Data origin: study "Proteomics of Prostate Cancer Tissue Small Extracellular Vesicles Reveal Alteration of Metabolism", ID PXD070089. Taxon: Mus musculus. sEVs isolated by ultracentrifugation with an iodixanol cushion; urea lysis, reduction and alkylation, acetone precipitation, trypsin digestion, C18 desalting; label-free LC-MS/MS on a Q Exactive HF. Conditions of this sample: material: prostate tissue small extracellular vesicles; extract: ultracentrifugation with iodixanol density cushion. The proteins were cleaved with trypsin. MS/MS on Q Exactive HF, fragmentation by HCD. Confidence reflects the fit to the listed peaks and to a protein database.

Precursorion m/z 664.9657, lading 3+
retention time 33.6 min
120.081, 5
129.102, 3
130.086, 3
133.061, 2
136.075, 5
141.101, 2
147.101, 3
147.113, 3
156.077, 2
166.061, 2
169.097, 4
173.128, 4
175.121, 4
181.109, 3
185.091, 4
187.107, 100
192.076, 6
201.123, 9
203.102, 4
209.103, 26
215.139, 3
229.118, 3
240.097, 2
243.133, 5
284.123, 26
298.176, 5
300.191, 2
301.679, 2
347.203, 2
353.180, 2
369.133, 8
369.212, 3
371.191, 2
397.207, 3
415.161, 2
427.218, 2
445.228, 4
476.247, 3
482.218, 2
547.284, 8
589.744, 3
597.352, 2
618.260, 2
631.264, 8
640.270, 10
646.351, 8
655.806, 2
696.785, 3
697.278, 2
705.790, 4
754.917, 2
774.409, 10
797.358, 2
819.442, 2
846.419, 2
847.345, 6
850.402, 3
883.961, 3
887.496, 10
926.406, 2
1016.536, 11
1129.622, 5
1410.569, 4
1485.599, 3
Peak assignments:
187.11 → y2 +PA
300.19 → y3 +L
209.10 → b2 +AH
369.13 → b3 +C[Carbamidomethyl]
482.22 → b4 +L
797.36 → b7 +SEV
926.41 → b8 +E
589.74 → b10++ +HD
640.27 → b11++ +T
1410.57 → b12 +M
705.79 → b12++
847.35 → b15++ +PAD
169.10 → y2-H2O
397.21 → y4-H2O
631.26 → b11-H2O++
696.79 → b12-H2O++
181.11 → a2
173.13 → internal LS-CO
201.12 → internal LS
229.12 → internal EV
284.12 → internal PAD
415.16 → internal MPAD
Best hit: AHC[Carbamidomethyl]LSEVEHDTMPADLPA
Posterior probability: 99%
Modifications: carbamidomethylation on C3
Calculated mass: 1991.8717 Da
Precursor mass error: +1.8 ppm
Explained intensity: 60%
Cleavages seen: 10 of 17
From protein: Albumin (Alb, P07724)
Residues: 311-328
Organism: Mus musculus
Precursor neutral mass: 1991.875 Da